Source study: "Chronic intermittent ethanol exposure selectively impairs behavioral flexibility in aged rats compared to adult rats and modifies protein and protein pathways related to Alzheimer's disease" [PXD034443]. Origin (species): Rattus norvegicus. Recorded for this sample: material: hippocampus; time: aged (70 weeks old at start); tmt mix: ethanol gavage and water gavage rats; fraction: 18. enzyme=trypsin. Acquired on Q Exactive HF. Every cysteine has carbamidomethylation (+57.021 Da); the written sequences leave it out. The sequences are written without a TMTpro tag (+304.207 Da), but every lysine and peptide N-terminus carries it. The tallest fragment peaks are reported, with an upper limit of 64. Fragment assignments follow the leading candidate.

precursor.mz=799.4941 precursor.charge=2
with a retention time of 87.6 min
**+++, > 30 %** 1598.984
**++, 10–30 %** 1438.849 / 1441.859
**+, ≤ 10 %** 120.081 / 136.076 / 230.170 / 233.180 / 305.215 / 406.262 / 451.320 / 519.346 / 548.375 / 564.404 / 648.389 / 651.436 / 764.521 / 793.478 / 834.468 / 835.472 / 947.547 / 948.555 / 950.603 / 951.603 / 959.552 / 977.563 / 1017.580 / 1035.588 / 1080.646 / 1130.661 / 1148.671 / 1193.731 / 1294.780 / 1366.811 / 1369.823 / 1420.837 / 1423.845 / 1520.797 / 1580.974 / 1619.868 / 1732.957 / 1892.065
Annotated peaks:
  451.320 y1 +K
  564.404 y2 +L
  651.436 y3 +S
  764.521 y4 +L
  950.603 y5 +W
  406.262 b1 +T
  519.346 b2 +L
  648.389 b3 +E
  834.468 b4 +W
  947.547 b5 +L
  305.215 intact tag
Possible identities: {"TLEWLSLK": 0.90}
Molecular formula: C63[13C]14H126N12[15N]4O19; Precursor error: +0.0 ppm; Cleavages seen: 7 of 7; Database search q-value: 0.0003; Measured neutral mass: 1596.974 Da